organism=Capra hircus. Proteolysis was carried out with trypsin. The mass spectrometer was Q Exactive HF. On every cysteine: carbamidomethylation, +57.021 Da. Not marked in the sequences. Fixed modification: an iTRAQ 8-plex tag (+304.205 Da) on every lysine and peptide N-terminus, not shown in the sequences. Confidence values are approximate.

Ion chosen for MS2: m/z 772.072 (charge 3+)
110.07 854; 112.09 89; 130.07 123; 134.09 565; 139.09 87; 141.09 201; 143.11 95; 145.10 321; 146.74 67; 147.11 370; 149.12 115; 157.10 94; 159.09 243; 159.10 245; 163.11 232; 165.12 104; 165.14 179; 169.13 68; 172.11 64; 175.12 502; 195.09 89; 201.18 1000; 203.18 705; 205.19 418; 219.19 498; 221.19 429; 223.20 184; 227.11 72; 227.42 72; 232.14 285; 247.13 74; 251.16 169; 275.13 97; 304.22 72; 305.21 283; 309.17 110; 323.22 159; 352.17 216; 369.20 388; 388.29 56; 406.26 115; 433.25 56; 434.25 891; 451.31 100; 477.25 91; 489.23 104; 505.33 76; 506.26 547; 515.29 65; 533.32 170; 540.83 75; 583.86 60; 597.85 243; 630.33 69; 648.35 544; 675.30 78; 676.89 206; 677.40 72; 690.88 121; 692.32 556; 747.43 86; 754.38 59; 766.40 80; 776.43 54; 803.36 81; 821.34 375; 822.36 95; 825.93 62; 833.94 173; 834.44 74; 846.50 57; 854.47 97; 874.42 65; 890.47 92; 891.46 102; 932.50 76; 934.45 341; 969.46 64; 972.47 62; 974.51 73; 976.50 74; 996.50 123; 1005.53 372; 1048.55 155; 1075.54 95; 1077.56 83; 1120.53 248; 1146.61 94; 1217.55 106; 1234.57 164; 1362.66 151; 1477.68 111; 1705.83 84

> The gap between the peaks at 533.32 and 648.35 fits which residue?
gap=115.03; residue=aspartate (D); residue mass=115.03

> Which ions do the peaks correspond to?
175.12	y(1) +R
232.14	y(2) +G
369.20	y(3) +H
506.26	y(4) +H
692.32	y(6) +GE
934.45	y(8) +LE
1120.53	y(9) +W
1234.57	y(10) +N
833.94	y(11)++ +K
891.46	y(12)++ +D
434.25	b(1) +E
533.32	b(2) +V
648.35	b(3) +D
540.83	b(4)++ +K
597.85	b(5)++ +N
690.88	b(6)++ +W
747.43	b(7)++ +L
352.17	y(3)-NH3
489.23	y(4)-NH3
675.30	y(6)-NH3
803.36	y(7)-H2O
1217.55	y(10)-NH3
630.33	b(3)-H2O
406.26	a(1)
505.33	a(2)
766.40	prec-NH3+++
195.09	HG internal
275.13	HH internal
110.07	H immonium
112.09	R-NH3 immonium
159.09	W immonium

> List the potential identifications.
EVDKNWLEGEHHGR
Confidence: 0.99

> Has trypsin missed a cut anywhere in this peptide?
The chain stayed uncut after K4, which makes 1.

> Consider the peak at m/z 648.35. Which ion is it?
m/z 648.35: b(3), the first 3 residues (EVD), charge 1+.

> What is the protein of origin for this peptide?
Sorbin and SH3 domain containing 3 (SORBS3, A0A452DQB1), residues 389 to 402 (shared; other genes: 1).

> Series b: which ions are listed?
b1, b2, b3, b4, b5, b6 and b7.